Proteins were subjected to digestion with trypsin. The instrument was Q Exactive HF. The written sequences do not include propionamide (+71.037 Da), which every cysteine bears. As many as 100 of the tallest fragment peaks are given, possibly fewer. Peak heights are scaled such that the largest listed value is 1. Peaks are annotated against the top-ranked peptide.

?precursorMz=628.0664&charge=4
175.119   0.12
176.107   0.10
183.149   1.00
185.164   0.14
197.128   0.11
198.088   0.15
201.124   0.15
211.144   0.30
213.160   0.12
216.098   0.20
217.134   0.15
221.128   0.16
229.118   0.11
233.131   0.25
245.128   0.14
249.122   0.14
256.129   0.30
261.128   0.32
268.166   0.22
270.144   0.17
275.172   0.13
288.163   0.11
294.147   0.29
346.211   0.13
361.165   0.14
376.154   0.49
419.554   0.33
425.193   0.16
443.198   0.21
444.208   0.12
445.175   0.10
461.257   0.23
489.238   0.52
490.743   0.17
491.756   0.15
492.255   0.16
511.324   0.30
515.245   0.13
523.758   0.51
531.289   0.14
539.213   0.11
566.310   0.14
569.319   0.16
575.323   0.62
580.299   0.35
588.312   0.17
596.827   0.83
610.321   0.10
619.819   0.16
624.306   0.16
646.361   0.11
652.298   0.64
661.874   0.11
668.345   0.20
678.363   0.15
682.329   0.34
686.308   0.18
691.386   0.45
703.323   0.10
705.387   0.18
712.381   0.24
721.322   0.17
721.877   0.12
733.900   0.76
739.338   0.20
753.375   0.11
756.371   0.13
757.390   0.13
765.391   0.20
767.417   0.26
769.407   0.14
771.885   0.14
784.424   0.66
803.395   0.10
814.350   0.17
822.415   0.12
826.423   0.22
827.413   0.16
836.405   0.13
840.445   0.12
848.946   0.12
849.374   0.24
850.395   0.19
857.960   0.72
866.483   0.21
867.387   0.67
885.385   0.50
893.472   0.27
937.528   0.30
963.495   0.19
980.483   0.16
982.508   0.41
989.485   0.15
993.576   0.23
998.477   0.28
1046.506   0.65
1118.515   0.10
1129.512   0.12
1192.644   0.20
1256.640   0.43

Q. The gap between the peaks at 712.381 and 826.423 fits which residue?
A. Gap 114.042: asparagine (N), residue mass 114.043.

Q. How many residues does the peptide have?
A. 22 amino acid residues.

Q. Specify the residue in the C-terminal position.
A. The residue is lysine (K).

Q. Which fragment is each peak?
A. {"294.147": "y2", "575.323": "y5", "288.163": "y5 2+", "712.381": "y6", "826.423": "y7", "989.485": "y8", "1046.506": "y9", "523.758": "y9 2+", "580.299": "y10 2+", "1256.640": "y11", "419.554": "y11 3+", "678.363": "y12 2+", "721.877": "y13 2+", "765.391": "y14 2+", "261.128": "b2", "376.154": "b3", "489.238": "b4", "652.298": "b5", "739.338": "b6", "867.387": "b7", "980.483": "b8", "511.324": "y5-CH4SO", "982.508": "y9-CH4SO", "491.756": "y9-CH4SO 2+", "515.245": "y9-NH3 2+", "1192.644": "y11-CH4SO", "646.361": "y12-CH4SO 2+", "197.128": "b2-CH4SO", "721.322": "b6-H2O", "803.395": "b7-CH4SO", "849.374": "b7-H2O", "233.131": "a2", "624.306": "a5", "268.166": "internal PIG", "682.329": "internal PIGYNH", "492.255": "y9-CH4SO 2+ 13C"}

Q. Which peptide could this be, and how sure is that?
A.
1. M[+15.9949]LDLYSQISSVPIGYNHPALM[+15.9949]K [99%]

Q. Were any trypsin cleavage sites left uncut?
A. None.

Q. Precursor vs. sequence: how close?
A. Against the calculated m/z of 628.0671, the error is -1.1 ppm.

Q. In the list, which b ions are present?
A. b2, b3, b4, b5, b6, b7 and b8.